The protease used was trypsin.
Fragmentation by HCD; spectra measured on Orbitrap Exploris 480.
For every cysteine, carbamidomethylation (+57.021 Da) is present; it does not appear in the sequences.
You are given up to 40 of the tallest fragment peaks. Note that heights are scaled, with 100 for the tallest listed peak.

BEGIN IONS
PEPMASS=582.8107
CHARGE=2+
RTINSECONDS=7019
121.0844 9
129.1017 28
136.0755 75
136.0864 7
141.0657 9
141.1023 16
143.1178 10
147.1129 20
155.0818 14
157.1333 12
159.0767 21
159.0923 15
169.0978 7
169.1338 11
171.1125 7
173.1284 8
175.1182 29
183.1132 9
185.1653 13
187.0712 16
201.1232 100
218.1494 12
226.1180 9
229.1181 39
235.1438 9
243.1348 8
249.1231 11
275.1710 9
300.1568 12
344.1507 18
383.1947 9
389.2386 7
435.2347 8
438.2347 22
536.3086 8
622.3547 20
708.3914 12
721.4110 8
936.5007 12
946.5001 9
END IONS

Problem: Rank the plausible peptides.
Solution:
#1 DIDLATFIEK, very high, 99%

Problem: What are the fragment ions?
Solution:
* 129.1017 = y1-H2O
* 147.1129 = y1
* 201.1232 = a2
* 229.1181 = b2
* 300.1568 = int. DLA
* 389.2386 = y3
* 536.3086 = y4
* 708.3914 = y6
* 936.5007 = y8

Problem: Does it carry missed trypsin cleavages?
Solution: There are none.